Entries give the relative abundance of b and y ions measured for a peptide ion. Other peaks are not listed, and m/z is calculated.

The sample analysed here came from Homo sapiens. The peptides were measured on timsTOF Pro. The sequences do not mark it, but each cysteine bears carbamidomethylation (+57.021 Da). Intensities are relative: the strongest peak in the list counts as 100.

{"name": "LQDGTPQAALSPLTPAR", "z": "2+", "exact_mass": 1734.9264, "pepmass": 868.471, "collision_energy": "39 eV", "mzs": [357.177, 515.246, 654.393, 741.425, 854.509, 995.516, 996.584, 1221.695, 1393.732], "intensities": [49, 100, 58, 35, 65, 18, 32, 58, 53], "ion": ["b3", "b5", "y6", "y7", "y8", "b10", "y10", "y12", "b14"]}

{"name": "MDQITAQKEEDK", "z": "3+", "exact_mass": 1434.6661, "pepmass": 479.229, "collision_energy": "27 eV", "mzs": [391.182, 424.211, 520.225, 523.253, 587.774, 589.265, 648.320, 652.820, 847.416, 948.463, 1045.498, 1061.547], "intensities": [84, 52, 26, 33, 42, 100, 20, 80, 16, 52, 18, 45], "ion": ["y3", "y7(2+)", "y4", "b9(2+)", "b10(2+)", "b5", "y5", "y11(2+)", "y7", "y8", "b9", "y9"]}

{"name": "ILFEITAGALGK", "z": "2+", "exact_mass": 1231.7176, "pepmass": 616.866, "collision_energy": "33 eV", "mzs": [317.218, 445.277, 503.286, 516.314, 617.362, 730.446, 859.488, 1006.557, 1119.641], "intensities": [63, 58, 38, 78, 78, 58, 87, 100, 33], "ion": ["y3", "y5", "b4", "y6", "y7", "y8", "y9", "y10", "y11"]}

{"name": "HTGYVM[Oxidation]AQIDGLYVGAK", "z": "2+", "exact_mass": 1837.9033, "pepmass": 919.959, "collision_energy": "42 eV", "mzs": [275.171, 374.240, 459.199, 537.303, 558.267, 705.302, 707.409, 776.340, 822.436, 904.398, 935.520, 1017.482, 1063.578, 1132.509, 1134.615, 1189.531, 1302.615, 1380.719, 1465.678], "intensities": [96, 100, 66, 45, 81, 50, 67, 81, 73, 32, 56, 34, 92, 63, 59, 59, 24, 43, 38], "ion": ["y3", "y4", "b4", "y5", "b5", "b6", "y7", "b7", "y8", "b8", "y9", "b9", "y10", "b10", "y11", "b11", "b12", "y13", "b13"]}

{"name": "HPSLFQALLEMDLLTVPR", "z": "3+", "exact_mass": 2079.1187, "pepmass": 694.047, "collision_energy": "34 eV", "mzs": [435.235, 447.745, 472.288, 582.303, 585.372, 634.329, 698.456, 710.362, 781.399, 813.483, 894.483, 944.523, 1007.567, 1073.566, 1186.650], "intensities": [47, 100, 58, 24, 44, 47, 50, 58, 48, 44, 40, 55, 73, 31, 14], "ion": ["b4", "b8(2+)", "y4", "b5", "y5", "b11(2+)", "y6", "b6", "b7", "y7", "b8", "y8", "b9", "y9", "y10"]}